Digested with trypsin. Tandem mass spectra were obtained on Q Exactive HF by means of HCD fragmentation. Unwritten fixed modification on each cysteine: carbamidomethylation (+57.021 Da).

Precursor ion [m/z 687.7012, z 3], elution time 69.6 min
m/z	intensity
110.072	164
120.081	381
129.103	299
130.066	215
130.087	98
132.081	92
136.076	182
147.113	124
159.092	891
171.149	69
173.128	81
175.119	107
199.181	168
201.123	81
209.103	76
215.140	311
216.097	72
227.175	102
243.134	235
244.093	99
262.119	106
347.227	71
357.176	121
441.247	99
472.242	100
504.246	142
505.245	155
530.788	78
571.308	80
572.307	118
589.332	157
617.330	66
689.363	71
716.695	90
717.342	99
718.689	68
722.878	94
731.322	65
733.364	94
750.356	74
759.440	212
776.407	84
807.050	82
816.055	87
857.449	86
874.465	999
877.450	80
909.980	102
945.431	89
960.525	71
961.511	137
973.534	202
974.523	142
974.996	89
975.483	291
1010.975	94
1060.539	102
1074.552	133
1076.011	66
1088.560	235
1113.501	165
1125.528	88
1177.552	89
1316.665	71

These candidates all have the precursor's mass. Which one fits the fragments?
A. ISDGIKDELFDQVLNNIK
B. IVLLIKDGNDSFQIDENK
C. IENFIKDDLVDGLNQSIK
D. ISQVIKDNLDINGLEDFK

Selected: C, IENFIKDDLVDGLNQSIK. b and y ions with a match: 3 for A, 2 for B, 15 for C and 3 for D.

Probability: 0.99
Peak assignments: 147.113: y1+; 347.227: y3+; 589.332: y5+; 759.440: y7+; 874.465: y8+; 973.534: y9+; 1316.665: y12+; 722.878: y13++; 909.980: y16++; 243.134: b2+; 357.176: b3+; 504.246: b4+; 617.330: b5+; 975.483: b8+; 1088.560: b9+; 129.103: y1-H2O+; 130.087: y1-NH3+; 572.307: y5-NH3+; 857.449: y8-NH3+; 215.140: a2+; 173.128: internal SI-CO; 201.123: internal SI; 216.097: internal QS; 244.093: internal EN; 262.119: internal NF; 472.242: internal IKDD; 120.081: imm F